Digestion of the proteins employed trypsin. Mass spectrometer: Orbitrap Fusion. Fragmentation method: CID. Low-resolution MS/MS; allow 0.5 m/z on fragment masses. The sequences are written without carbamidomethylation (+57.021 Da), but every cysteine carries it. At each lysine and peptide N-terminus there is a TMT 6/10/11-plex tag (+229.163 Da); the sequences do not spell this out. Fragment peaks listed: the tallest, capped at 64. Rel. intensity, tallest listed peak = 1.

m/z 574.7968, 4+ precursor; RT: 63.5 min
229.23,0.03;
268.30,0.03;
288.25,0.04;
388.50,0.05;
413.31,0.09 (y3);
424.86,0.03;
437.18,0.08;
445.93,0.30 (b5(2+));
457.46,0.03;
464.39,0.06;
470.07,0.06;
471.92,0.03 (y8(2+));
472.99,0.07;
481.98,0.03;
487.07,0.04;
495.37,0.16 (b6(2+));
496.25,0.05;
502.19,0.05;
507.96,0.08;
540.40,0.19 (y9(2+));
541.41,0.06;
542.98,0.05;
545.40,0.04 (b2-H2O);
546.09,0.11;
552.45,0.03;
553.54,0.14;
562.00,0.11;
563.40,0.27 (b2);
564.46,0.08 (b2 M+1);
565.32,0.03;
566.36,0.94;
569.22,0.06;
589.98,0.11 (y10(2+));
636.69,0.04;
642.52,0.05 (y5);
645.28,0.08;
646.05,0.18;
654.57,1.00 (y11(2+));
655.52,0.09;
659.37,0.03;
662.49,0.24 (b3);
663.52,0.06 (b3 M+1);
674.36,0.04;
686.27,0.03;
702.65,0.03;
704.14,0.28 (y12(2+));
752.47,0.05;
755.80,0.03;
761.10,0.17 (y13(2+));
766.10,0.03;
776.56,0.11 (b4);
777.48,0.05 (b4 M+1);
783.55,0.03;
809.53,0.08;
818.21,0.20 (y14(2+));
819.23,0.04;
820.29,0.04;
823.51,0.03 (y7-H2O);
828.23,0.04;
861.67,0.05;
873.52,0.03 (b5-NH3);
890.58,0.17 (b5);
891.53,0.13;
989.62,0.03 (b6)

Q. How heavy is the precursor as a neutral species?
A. Applying (m/z − 1.00728) × 4 yields 2295.158 Da.

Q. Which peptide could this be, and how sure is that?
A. WFVNNVEVHTAQTQTHR (confidence 0.99)

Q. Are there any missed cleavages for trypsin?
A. No missed cleavages.

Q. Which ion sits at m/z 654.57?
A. m/z 654.57 is assigned as y11(2+), that is, the last 11 residues (EVHTAQTQTHR), charge 2+.